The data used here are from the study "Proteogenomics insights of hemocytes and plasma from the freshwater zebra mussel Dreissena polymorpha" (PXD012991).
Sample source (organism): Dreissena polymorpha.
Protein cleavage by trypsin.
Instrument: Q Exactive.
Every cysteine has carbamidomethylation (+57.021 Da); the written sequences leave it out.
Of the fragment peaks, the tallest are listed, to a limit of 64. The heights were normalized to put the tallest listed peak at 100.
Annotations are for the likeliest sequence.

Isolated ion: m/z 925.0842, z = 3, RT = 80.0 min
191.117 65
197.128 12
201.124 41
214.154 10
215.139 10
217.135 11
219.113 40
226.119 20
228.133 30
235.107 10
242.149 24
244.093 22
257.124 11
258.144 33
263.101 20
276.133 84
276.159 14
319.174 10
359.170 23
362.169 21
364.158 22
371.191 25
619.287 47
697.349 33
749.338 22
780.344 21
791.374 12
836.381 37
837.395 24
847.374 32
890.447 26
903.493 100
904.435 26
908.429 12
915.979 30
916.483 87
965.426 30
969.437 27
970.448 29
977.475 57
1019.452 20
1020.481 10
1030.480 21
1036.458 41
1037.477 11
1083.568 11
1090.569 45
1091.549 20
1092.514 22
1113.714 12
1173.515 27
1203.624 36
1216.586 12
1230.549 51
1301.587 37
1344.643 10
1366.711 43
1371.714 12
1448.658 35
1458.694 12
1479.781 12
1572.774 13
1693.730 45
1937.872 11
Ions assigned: y2 +EK 276.159; y7 749.338; y9 +ES 965.426; y10 +A 1036.458; y11 +H 1173.515; y12 +G 1230.549; y13 +A 1301.587; y14 +F 1448.658; y17 +GGM 1693.730; y17(2+) 847.374; y21(2+) 1092.514; b2 +AF 219.113; b3 +G 276.133; b9 836.381; b20 1937.872; b20(2+) 969.437; y2-18 258.144; y10-17 1019.452; a2 191.117; int LGG 228.133; int GAD 244.093; int GAGA 257.124; int DFV 362.169
Sequences that fit: {"AFGAGADFVMLGGMFAGHAESGGEMVEK": "99%"}
Modified residues: none; Molecular formula: C121H181N31O38S3; Calculated monoisotopic mass: 2772.2346 Da; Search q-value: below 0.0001